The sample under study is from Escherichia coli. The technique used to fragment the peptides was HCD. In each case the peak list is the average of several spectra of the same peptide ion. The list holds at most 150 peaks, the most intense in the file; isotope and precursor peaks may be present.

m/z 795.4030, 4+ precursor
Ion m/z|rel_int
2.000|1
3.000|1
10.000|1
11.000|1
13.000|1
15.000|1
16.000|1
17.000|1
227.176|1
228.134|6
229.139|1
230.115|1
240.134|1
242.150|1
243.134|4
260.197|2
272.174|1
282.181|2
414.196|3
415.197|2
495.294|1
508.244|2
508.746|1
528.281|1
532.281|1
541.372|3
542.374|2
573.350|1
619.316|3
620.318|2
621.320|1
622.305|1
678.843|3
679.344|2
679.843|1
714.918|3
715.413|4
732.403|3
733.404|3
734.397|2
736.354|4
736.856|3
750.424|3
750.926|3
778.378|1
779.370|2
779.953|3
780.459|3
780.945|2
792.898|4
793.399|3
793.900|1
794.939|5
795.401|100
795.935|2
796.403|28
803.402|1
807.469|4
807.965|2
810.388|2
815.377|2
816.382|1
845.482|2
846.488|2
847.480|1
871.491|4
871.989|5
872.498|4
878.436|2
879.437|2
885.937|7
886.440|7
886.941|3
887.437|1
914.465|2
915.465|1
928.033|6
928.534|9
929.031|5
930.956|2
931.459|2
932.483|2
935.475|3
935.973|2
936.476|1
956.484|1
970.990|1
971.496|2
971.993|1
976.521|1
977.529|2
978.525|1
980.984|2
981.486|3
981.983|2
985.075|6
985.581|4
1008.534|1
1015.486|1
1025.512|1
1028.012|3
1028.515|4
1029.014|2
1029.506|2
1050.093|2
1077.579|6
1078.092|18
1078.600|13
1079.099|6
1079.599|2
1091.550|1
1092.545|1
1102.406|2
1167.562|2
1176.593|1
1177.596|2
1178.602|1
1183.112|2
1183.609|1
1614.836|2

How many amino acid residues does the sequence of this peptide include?
27 residues long.

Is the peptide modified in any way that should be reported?
None.

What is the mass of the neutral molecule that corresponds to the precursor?
3177.583 Da, obtained as 4 × (m/z − 1.00728).

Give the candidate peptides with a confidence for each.
LEVEESQPLVNAVWIDLVEPDDDERLR
Certainty: high, 99%
Other candidates: nothing close

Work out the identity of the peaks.
573.350: y4, 803.402: y6, 1015.486: y8, 508.244: y8++, 622.305: y10++, 678.843: y11++, 736.354: y12++, 792.898: y13++, 885.937: y14++, 935.475: y15++, 970.990: y16++, 1028.012: y17++, 243.134: b2, 815.377: b7, 1025.512: b9, 795.401: parent++++, 415.197: int. WID, 495.294: int. PLVNA, 528.281: int. WIDL, 508.746: y8++ M+1, 679.344: y11++ M+1, 679.843: y11++ M+2, 736.856: y12++ M+1, 793.399: y13++ M+1, 793.900: y13++ M+2, 816.382: b7 M+1, 886.440: y14++ M+1, 886.941: y14++ M+2, 887.437: y14++ M+3, 935.973: y15++ M+1, 936.476: y15++ M+2, 971.496: y16++ M+1, 971.993: y16++ M+2, 1028.515: y17++ M+1, 1029.014: y17++ M+2, 1029.506: y17++ M+3

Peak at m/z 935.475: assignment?
The peak at m/z 935.475 belongs to y15++, i.e. the last 15 residues (VWIDLVEPDDDERLR), charge 2+.

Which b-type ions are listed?
b2, b7 and b9.